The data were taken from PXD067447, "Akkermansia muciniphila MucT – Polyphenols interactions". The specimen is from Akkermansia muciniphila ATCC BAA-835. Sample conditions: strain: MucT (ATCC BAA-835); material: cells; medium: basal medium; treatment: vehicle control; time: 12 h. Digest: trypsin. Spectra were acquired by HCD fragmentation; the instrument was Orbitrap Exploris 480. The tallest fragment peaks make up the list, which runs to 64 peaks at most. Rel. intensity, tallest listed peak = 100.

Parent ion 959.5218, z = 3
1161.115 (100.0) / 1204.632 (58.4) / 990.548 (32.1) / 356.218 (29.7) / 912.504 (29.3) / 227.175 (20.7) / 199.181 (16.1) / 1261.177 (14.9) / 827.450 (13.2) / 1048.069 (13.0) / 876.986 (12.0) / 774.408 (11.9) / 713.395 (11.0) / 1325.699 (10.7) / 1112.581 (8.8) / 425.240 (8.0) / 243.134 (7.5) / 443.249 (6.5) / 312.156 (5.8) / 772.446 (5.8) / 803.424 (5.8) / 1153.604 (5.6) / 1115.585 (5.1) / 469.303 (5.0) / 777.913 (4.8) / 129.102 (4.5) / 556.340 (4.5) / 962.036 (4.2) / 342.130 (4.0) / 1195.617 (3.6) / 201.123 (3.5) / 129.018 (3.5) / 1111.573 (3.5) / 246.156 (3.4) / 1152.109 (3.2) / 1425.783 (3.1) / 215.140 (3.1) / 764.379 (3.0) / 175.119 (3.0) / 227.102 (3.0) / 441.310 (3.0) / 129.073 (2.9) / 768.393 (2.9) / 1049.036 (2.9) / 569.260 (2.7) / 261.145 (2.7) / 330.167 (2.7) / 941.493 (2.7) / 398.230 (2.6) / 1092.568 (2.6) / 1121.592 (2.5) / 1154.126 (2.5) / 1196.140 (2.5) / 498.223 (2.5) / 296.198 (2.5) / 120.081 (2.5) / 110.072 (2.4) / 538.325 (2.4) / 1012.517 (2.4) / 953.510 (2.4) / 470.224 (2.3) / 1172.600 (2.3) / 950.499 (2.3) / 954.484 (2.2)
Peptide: ILEISPEDGVAVVEPGVITADLQREAR
Certainty: high, 99%
Could also be: none in contention
Modifications: none; Molecular formula: C125H210N34O43; Theoretical neutral mass: 2875.5291 Da; Backbone bonds with an ion: 16 of 26; Protein: FAD linked oxidase domain protein (Amuc_1466, B2UL15); Residues the ladder does not order: P15-D21, L22-E25
Peak identities:
y22²⁺: 1161.115
y23²⁺: 1204.632
y19²⁺: 990.548
b3: 356.218
y17²⁺: 912.504
b2: 227.175
a2: 199.181
y24²⁺: 1261.177
y15²⁺: 827.450
y20²⁺: 1048.069
y16²⁺: 876.986
y13²⁺: 713.395
y25²⁺: 1325.699
y21²⁺: 1112.581
int. VVEP: 425.240
int. LE: 243.134
int. LEIS: 443.249
int. EIS-H2O: 312.156
y6: 772.446
b4: 469.303
y14²⁺: 777.913
b5: 556.340
y18²⁺: 962.036
int. PED: 342.130
y23-H2O²⁺: 1195.617
int. IS: 201.123
y2: 246.156
y22-H2O²⁺: 1152.109
y13: 1425.783
int. IT: 215.140
y1: 175.119
int. PE: 227.102
a4: 441.310
int. PEDGVA: 569.260
int. EIS: 330.167
y8-NH3: 941.493
int. PEDGV: 498.223
b5-H2O: 538.325
prec-H2O³⁺: 953.510
b9: 954.484